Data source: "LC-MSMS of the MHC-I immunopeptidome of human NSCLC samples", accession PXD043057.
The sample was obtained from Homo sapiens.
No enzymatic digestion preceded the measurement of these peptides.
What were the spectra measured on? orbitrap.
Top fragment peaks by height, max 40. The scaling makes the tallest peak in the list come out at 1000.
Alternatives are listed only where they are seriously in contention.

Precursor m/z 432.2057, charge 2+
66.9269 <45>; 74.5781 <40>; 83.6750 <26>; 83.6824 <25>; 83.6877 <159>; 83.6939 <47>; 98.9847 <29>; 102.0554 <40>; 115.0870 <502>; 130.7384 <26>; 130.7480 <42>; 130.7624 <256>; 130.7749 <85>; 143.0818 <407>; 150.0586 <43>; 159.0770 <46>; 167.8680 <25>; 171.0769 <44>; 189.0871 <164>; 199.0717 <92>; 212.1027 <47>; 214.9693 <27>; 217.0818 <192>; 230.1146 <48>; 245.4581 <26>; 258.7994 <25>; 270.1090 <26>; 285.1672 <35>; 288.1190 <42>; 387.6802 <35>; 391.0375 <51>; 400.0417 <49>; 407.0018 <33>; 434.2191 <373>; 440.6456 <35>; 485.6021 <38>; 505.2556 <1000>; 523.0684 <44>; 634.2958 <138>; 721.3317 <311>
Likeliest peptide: AASEAGRAM
Reliability: near certain
Mods: none
Monoisotopic mass: 862.3967 Da
Precursor error: +0.2 ppm
Explained intensity: 75%
Cleavages seen: 5 of 8
Source protein: Protein FAM50A (FAM50A, Q14320)
Position in protein: 7-15
Organism: Homo sapiens
Measured neutral mass: 862.397 Da
Residues whose order the peaks leave open: G6-A8
Peak labels: 102.0554 immonium E, 115.0870 a2, 143.0818 b2, 150.0586 y1, 159.0770 AS internal, 189.0871 SE-CO internal, 199.0717 SE-H2O internal, 212.1027 b3-H2O, 217.0818 SE internal, 230.1146 b3, 270.1090 ASE-H2O internal, 285.1672 AGR internal, 288.1190 ASE internal, 387.6802 y8-H2O++, 434.2191 y4, 505.2556 y5, 634.2958 y6, 721.3317 y7